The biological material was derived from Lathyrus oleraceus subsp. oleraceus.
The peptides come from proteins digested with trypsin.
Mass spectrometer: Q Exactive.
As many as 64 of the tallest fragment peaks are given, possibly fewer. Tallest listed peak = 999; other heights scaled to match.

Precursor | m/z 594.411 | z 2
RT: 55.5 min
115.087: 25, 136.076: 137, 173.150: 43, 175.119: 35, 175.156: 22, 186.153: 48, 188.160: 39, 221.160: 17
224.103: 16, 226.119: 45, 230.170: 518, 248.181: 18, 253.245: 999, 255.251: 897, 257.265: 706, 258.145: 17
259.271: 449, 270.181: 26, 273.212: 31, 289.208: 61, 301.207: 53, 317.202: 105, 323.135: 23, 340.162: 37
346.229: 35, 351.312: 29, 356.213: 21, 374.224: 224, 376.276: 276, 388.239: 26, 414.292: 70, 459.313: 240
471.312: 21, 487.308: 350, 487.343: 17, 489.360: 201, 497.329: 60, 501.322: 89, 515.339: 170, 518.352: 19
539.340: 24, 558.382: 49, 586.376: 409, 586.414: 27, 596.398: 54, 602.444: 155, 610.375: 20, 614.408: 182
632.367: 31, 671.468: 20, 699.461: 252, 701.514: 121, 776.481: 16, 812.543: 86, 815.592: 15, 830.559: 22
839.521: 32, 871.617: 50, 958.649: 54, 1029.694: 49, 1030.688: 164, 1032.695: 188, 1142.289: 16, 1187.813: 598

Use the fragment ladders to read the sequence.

The precursor at m/z 594.411 with charge 2+ has a neutral mass of 1186.807 Da.

In the y series, reading runs from the C-terminus and begins at water plus a proton (19.018):
y1 376.276: +357.258 = K(+229.16)
y2 489.360: +113.084 = L/I
y3 602.444: +113.084 = L/I
y4 701.514: +99.070 = V
y6 871.617: +170.103 = a gap that may be A + V, or G + L/I (this step gives no order)
Gap from the last y ion to MH+: 316.20 = S with the terminal +229.16

We read the b series from the N-terminus, starting from a proton (1.007):
b1 317.202: +316.195 = S with the terminal +229.16
b2 374.224: +57.022 = G
b3 487.308: +113.084 = L/I
b4 586.376: +99.068 = V
b5 699.461: +113.085 = L/I
b6 812.543: +113.082 = L/I
Last b ion to whole peptide (MH+, less water): 357.26 = K(+229.16)

Assigned peptide (tmt)-SGIVLLK(tmt), theoretical mass 1186.805 Da. The mass differences alone cannot distinguish L from I.

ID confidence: 98%
Identified fragments: cleaved tag at 230.170 | internal GIV at 270.181 | a1 at 289.208 | b1 at 317.202 | a2 at 346.229 | b2-18 at 356.213 | b2 at 374.224 | y1 at 376.276 | a3 at 459.313 | b3 at 487.308 | y2 at 489.360 | a4 at 558.382 | b4 at 586.376 | y3 at 602.444 | a5 at 671.468 | b5 at 699.461 | y4 at 701.514 | b6 at 812.543 | y6 at 871.617 | precursor at 1187.813